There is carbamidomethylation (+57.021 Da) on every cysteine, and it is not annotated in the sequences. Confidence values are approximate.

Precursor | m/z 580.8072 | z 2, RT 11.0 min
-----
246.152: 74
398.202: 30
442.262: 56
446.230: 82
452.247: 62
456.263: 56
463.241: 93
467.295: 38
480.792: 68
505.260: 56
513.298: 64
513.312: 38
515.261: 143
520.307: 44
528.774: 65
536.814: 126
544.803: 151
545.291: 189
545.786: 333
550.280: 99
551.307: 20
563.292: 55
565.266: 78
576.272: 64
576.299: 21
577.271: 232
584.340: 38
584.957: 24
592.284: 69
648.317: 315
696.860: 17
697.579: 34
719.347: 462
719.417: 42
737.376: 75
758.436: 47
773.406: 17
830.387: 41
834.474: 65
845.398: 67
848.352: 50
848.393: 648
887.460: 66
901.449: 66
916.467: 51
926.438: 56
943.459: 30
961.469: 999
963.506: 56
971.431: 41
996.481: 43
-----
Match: AKLEAAMAEAR, secure, 99%
PTMs: none
Elemental formula: C48H85N15O16S
Calculated mass: 1159.6019 Da
Explained intensity: 56%
Cleavages seen: 8 of 10
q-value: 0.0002
Neutral mass: 1159.600 Da
Order not fixed by the main ion series: A8-E9, A10-R11
Explained peaks:
-----
246.152: 74 "y2"
398.202: 30 "?"
442.262: 56 "b4"
446.230: 82 "y4"
452.247: 62 "?"
456.263: 56 "?"
463.241: 93 "?"
467.295: 38 "?"
480.792: 68 "?"
505.260: 56 "?"
513.298: 64 "b5"
513.312: 38 "?"
515.261: 143 "?"
520.307: 44 "?"
528.774: 65 "?"
536.814: 126 "?"
544.803: 151 "?"
545.291: 189 "y10 2+"
545.786: 333 "?"
550.280: 99 "?"
551.307: 20 "?"
563.292: 55 "?"
565.266: 78 "?"
576.272: 64 "?"
576.299: 21 "?"
577.271: 232 "y5"
584.340: 38 "b6"
584.957: 24 "?"
592.284: 69 "?"
648.317: 315 "y6"
696.860: 17 "?"
697.579: 34 "?"
719.347: 462 "y7"
719.417: 42 "?"
737.376: 75 "?"
758.436: 47 "?"
773.406: 17 "?"
830.387: 41 "y8-H2O"
834.474: 65 "?"
845.398: 67 "?"
848.352: 50 "?"
848.393: 648 "y8"
887.460: 66 "?"
901.449: 66 "?"
916.467: 51 "?"
926.438: 56 "?"
943.459: 30 "y9-H2O"
961.469: 999 "y9"
963.506: 56 "?"
971.431: 41 "?"
996.481: 43 "?"
-----

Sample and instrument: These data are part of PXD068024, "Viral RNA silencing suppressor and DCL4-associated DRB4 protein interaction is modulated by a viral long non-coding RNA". Source organism: Nicotiana benthamiana. Sample conditions: material: leaf; treatment: TurboID-EYFP-p14 (bait); extract: streptavidin enrichment of biotinylated proteins; dose: 200 µM biotin; time: 40 h post-infiltration plus 6 h biotin; method: timsTOF Pro 2, DDA. Proteins were cut into peptides with trypsin.